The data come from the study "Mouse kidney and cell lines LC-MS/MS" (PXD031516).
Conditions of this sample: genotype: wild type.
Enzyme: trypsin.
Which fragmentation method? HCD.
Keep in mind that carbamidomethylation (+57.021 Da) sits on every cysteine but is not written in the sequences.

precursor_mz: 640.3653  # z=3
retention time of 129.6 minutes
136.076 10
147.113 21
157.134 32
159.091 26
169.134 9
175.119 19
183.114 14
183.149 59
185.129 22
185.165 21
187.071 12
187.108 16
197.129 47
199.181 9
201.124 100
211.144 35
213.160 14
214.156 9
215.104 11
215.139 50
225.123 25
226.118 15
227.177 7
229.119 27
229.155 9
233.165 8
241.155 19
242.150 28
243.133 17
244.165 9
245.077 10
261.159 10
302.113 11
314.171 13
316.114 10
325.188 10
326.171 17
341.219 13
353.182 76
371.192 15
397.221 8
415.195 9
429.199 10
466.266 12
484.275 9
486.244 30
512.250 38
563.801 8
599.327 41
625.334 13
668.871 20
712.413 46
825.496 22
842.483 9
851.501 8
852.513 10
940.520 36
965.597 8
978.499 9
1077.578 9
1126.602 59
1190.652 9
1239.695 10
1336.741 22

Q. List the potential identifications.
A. ELQLVPIWDIILSSHR [99%]

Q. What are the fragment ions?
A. 159.091 [imm. W] | 169.134 [VP-CO internal] | 175.119 [y1+] | 183.114 [LS-H2O internal] | 183.149 [PI-CO internal] | 185.165 [LV-CO internal] | 197.129 [VP internal] | 199.181 [II-CO internal] | 201.124 [LS internal] | 211.144 [PI internal] | 213.160 [LV internal] | 214.156 [LQ-CO internal] | 215.139 [a2+] | 225.123 [b2-H2O+] | 227.177 [II internal] | 229.119 [DI internal] | 242.150 [LQ internal] | 243.133 [b2+] | 302.113 [WD internal] | 341.219 [QLV internal] | 353.182 [b3-H2O+] | 371.192 [b3+] | 397.221 [PIW internal] | 415.195 [IWD internal] | 466.266 [b4-H2O+] | 484.275 [b4+] | 486.244 [y4+] | 512.250 [PIWD internal] | 563.801 [y9++] | 599.327 [y5+] | 625.334 [PIWDI internal] | 668.871 [y11++] | 712.413 [y6+] | 825.496 [y7+] | 940.520 [y8+] | 1077.578 [b9-NH3+] | 1126.602 [y9+] | 1190.652 [b10-NH3+] | 1239.695 [y10+] | 1336.741 [y11+]

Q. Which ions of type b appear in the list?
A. b2, b3 and b4.

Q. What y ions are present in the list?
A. y1, y4, y5, y6, y7, y8, y9, y10 and y11.